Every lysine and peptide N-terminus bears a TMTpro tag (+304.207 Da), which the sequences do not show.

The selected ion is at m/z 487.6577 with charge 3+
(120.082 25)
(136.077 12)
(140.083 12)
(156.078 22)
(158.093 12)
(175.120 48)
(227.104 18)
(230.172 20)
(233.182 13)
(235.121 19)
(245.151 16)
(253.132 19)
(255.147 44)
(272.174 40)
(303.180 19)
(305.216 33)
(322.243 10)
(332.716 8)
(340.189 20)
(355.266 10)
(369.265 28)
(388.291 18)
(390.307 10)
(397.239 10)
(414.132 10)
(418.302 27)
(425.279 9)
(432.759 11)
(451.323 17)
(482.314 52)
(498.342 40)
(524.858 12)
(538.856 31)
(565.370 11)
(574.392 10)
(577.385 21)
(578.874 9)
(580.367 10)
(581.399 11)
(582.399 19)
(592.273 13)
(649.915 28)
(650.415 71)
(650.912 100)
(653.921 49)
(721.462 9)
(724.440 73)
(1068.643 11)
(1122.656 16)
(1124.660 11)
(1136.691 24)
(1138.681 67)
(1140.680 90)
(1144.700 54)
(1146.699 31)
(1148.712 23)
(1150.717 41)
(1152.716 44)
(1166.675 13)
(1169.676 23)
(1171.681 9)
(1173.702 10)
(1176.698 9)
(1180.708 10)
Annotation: 158.09 y1-NH3 | 175.12 y1 | 255.15 y2-NH3 | 272.17 y2 | 305.22 intact tag | 340.19 internal-PEI | 369.27 b1²⁺ | 482.31 b3²⁺ | 498.34 y4 | 538.86 b4²⁺ | 724.44 y6
Proposed peptide: KPEIIPR
Confidence: very strong, 98%
Modifications: only the fixed ones; Formula: C55[13C]14H119N13[15N]4O16; Precursor mass error: +9.6 ppm; Backbone bonds with an ion: 5 of 6; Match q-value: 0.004; Organism: Mus musculus; Observed mass: 1459.951 Da

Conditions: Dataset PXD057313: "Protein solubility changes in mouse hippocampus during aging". Origin (species): Mus musculus. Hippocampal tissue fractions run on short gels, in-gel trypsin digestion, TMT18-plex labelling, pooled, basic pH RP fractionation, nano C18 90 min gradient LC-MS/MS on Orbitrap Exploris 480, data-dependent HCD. Conditions of this sample: run type: fraction series; material: hippocampus; fraction: 7. Protein cleavage by trypsin. Acquisition: HCD on Orbitrap Exploris 480.